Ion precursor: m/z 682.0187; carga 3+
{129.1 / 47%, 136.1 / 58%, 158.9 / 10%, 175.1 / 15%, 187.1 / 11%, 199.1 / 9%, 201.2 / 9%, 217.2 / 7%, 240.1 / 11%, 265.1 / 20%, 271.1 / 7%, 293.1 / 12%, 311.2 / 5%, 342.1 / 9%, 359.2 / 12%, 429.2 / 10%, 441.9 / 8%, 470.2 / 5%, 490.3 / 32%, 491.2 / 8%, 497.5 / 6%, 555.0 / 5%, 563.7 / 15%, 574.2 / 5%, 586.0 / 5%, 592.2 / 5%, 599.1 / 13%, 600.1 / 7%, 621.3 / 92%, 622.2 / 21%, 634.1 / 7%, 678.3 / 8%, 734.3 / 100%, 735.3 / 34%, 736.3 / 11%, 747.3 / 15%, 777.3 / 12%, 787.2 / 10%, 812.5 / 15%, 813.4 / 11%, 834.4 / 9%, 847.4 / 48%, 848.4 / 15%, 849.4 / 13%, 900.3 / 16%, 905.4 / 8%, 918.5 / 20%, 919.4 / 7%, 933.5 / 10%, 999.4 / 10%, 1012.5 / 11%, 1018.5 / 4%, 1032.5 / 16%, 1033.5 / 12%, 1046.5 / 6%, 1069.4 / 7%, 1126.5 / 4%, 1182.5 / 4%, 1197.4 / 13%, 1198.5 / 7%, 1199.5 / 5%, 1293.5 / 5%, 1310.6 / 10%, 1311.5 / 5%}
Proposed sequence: YEKPPFSYNALIMMAIR, 99%
Modified residues: none
Molecular formula: C95H146N22O24S2
Monoisotopic mass: 2043.0322 Da
Precursor error: +1.0 ppm
Share of listed intensity explained: 67%
Bond coverage: 10 of 16
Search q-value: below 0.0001
Source protein: Forkhead box protein G1 (Foxg1, Q60987)
Residues: 171-187
Protein's organism: Mus musculus
Observed mass: 2043.034 Da
Residues whose order the peaks leave open: Y1-E2, P4-Y8, A15-I16
Identified fragments: 734.3: y6, 621.3: y5, 136.1: immonium Y, 847.4: y7, 735.3: y6 isotope, 490.3: y4, 622.2: y5 isotope, 918.5: y8, 265.1: a2, 1032.5: y9, 563.7: b9^2+, 848.4: y7 isotope, 812.5: y14^2+, 175.1: y1, 599.1: b10^2+, 1197.4: b10, 1033.5: y9 isotope, 293.1: b2, 359.2: y3, 1012.5: b8, 1310.6: b11, 342.1: y3-NH3, 834.4: b14-H2O^2+, 491.2: y4 isotope, 919.4: y8 isotope, 1198.5: b10 isotope, 271.1: y2-NH3, 311.2: y5^2+, 1311.5: b11 isotope, 1293.5: b11-NH3, 1126.5: b9

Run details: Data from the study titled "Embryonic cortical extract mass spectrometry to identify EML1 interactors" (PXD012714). The sample originates from Mus musculus. The peptides come from proteins digested with trypsin. Instrument: Orbitrap Fusion; fragmentation: HCD. Expect fragment mass errors of up to 0.5 m/z.